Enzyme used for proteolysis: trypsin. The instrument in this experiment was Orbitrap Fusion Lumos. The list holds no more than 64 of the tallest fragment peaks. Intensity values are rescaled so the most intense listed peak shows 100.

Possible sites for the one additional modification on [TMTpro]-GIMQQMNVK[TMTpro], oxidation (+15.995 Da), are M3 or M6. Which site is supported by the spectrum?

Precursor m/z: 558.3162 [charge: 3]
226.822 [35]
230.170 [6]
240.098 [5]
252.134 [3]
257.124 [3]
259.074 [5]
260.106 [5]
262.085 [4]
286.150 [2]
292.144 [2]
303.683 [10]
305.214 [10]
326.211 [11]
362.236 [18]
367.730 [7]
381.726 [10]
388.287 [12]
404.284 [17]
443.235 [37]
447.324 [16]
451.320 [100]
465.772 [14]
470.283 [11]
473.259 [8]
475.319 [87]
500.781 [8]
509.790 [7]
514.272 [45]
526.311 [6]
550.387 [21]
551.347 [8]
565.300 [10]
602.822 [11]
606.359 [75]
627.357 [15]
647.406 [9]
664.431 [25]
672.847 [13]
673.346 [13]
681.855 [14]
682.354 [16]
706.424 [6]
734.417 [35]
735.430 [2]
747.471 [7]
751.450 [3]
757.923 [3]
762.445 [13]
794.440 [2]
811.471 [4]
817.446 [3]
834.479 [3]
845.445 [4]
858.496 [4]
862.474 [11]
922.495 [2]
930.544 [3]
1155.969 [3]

b3 at 606.359, b4 at 734.417 and b5 at 862.474 can be explained by M6 but not by M3. The site turns out to be M6: [TMTpro]-GIMQQM[Oxidation]NVK[TMTpro].

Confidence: 99%
Explained peaks: 257.124 = QQ internal, 260.106 = MQ internal, 262.085 = M[Oxidation]N internal, 305.214 = tag ion, 362.236 = b1, 447.324 = a2, 451.320 = y1, 475.319 = b2, 550.387 = y2, 606.359 = b3, 647.406 = y3-NH3, 664.431 = y3, 706.424 = a4, 734.417 = b4, 747.471 = y4-CH4SO, 794.440 = y4-NH3, 811.471 = y4, 834.479 = a5, 845.445 = b5-NH3, 862.474 = b5, 922.495 = y5-NH3